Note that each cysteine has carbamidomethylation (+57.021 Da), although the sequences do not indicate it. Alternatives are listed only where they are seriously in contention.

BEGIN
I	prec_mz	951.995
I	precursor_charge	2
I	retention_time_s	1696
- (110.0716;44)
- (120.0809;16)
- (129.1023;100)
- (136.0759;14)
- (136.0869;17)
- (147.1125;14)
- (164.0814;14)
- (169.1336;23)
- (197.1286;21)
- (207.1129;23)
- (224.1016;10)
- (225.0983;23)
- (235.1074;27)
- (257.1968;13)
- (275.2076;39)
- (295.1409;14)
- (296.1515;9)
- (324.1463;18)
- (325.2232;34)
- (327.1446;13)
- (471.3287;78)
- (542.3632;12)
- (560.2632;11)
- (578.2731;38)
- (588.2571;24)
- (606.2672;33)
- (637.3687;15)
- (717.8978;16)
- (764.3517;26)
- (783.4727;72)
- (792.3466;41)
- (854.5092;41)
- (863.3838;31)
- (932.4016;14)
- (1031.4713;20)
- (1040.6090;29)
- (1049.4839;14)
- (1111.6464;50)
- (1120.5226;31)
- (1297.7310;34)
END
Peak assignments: 110.0716 (imm H); 120.0809 (imm F); 129.1023 (y1-18); 136.0759 (imm Y); 147.1125 (y1); 169.1336 (int PV-28); 197.1286 (int PV); 207.1129 (a2); 225.0983 (int SH); 235.1074 (b2); 257.1968 (y2-18); 275.2076 (y2); 296.1515 (int HW-28); 324.1463 (int HW); 325.2232 (int PVK); 471.3287 (y4); 542.3632 (y5); 578.2731 (a5); 588.2571 (b5-18); 606.2672 (b5); 717.8978 (y14(2+)); 764.3517 (a6); 783.4727 (y8); 792.3466 (b6); 854.5092 (y9); 863.3838 (b7); 932.4016 (b8-18); 1031.4713 (b9-18); 1040.6090 (y11); 1049.4839 (b9); 1111.6464 (y12); 1120.5226 (b10); 1297.7310 (y13)
Assignment: AYFSHWASVAPGSAPVKK (prob. 99%)
PTMs: none; Explained intensity: 92%; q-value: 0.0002; Neutral mass: 1901.975 Da

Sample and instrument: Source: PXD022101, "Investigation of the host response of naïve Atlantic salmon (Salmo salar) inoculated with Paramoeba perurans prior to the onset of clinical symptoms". Sample source (organism): Salmo salar. The sample: material: blood serum. Enzyme used for proteolysis: trypsin. Spectra from Q Exactive, fragmentation method HCD.